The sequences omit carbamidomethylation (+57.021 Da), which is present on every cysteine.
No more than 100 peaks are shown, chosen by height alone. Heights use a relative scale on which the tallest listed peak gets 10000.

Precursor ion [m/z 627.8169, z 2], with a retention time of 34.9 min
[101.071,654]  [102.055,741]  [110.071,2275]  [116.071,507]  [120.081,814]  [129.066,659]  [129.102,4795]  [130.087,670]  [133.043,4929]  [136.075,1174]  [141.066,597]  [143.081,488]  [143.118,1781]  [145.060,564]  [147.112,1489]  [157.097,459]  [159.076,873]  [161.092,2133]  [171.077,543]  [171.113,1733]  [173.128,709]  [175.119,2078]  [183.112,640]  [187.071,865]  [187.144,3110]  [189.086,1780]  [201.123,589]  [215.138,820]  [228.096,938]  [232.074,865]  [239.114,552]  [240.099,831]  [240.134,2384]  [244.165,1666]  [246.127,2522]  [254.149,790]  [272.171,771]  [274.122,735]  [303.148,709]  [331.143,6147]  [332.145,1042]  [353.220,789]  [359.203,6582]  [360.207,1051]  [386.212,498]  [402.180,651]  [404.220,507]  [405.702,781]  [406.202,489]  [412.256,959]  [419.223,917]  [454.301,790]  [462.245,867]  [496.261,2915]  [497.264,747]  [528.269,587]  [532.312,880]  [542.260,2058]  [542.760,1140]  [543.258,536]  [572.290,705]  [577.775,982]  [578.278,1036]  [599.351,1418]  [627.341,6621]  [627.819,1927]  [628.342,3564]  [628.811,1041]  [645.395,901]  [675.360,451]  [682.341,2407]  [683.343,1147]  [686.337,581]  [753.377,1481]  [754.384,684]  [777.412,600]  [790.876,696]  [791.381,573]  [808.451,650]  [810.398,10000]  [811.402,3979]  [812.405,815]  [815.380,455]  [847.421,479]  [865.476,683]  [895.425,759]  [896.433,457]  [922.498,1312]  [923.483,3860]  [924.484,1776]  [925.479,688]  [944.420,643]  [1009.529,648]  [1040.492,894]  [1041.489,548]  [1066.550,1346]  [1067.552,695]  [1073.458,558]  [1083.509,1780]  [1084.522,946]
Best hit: TSGSGGYLLNGTK
ID confidence: 0.99
Lower-ranked matches: none found
Modifications: none; Formula: C53H87N15O20; Calculated monoisotopic mass: 1253.6252 Da; Precursor mass error: -4.7 ppm; Intensity explained: 18%; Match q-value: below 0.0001; Protein's organism: Nasonia vitripennis; Precursor neutral mass: 1253.619 Da
Fragment matches: y1 = 147.112, y4 = 419.223, y5 = 532.312, y6 = 645.395, y7 = 808.451, y8 = 865.476, y9 = 922.498, y10 = 1009.529, y11 = 1066.550, b2 = 189.086, y1-H2O = 129.102, y1-NH3 = 130.087, y10-H2O^2+ = 496.261, b2-H2O = 171.077, b3-H2O = 228.096, a2 = 161.092, p^2+ = 627.819, imm. Y = 136.075, y11 M+1 = 1067.552
Likely also present: VACIGAWHPSR/2 at m/z 627.31, with b2 = 171.113, y1 = 175.119, b3 = 331.143, y3 = 359.203, y5 = 682.341, y6 = 753.377, y7 = 810.398, b8 = 895.425, y8 = 923.483, y9 = 1083.509

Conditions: The sample originates from Nasonia vitripennis. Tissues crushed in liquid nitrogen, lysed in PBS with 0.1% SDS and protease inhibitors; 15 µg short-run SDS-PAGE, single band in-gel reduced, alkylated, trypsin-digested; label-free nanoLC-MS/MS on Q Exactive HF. Enzymatic digestion was performed using trypsin. Mass spectrometer: Q Exactive HF.